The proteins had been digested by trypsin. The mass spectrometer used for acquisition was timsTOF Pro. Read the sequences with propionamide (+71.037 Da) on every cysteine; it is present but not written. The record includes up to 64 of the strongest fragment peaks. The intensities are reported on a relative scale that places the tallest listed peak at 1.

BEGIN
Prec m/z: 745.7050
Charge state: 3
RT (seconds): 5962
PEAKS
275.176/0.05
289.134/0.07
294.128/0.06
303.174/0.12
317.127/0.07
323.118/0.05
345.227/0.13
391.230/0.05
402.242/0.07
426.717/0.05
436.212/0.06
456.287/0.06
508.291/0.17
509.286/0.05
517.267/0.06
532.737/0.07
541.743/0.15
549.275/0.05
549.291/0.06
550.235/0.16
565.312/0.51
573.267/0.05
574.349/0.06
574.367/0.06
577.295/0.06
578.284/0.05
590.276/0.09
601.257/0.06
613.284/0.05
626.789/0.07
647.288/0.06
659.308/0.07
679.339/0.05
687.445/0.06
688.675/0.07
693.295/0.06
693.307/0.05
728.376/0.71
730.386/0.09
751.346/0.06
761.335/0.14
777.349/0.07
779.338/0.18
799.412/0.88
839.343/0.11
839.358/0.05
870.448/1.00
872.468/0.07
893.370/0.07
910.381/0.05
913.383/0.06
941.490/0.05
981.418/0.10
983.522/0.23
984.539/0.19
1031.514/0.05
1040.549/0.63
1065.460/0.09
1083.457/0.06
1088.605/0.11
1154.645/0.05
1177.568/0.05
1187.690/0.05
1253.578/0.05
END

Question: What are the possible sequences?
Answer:
1. AACFLDSMATLGLAAYGYGIR (prob. 99%)

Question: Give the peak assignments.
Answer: a3 = 289.134, b3 = 317.127, y3 = 345.227, y4 = 508.291, int CFLD = 550.235, y5 = 565.312, y6 = 728.376, a7 = 751.346, b7-H2O = 761.335, b7 = 779.338, y7 = 799.412, y8 = 870.448, b8 = 910.381, b9 = 981.418, y9 = 983.522, y10 = 1040.549

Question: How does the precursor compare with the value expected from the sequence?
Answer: The m/z calculates to 745.7027, so the error is +3.0 ppm.

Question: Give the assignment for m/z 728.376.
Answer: m/z 728.376 is identified as y6, representing the last 6 residues (YGYGIR), charge 1+.

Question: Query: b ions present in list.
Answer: b3, b7, b8 and b9.